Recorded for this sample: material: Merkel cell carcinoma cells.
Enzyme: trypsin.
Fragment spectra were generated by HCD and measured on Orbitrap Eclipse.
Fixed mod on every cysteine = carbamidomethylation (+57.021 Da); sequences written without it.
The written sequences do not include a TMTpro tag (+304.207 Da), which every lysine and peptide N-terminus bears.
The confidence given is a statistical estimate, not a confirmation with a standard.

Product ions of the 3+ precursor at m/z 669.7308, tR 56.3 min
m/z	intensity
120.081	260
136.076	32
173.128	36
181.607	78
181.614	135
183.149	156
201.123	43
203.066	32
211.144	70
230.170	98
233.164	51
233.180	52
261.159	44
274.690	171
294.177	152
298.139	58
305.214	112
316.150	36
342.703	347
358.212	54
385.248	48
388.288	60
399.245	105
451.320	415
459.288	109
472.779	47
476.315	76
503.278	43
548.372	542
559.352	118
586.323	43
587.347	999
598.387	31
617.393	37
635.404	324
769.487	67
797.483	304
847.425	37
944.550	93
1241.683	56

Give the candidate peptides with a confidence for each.
PGQPLFLDSISPK (prob. 0.99)

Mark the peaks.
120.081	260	imm F
136.076	32	unknown
173.128	36	internal SI-CO
181.607	78	unknown
181.614	135	unknown
183.149	156	internal PL-CO
201.123	43	internal SI
203.066	32	internal DS
211.144	70	internal PL
230.170	98	unknown
233.164	51	internal LF-CO
233.180	52	unknown
261.159	44	internal LF
274.690	171	y2(2+)
294.177	152	unknown
298.139	58	internal LDS-H2O
305.214	112	cleaved tag
316.150	36	internal LDS
342.703	347	unknown
358.212	54	internal PLF
385.248	48	unknown
388.288	60	unknown
399.245	105	unknown
451.320	415	y1
459.288	109	b2
472.779	47	unknown
476.315	76	unknown
503.278	43	unknown
548.372	542	y2
559.352	118	a3
586.323	43	internal PLFLD
587.347	999	b3
598.387	31	unknown
617.393	37	y3-H2O
635.404	324	y3
769.487	67	a5
797.483	304	b5
847.425	37	unknown
944.550	93	b6
1241.683	56	b9-H2O

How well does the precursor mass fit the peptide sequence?
The deviation from the calculated m/z of 669.7305 is +0.4 ppm.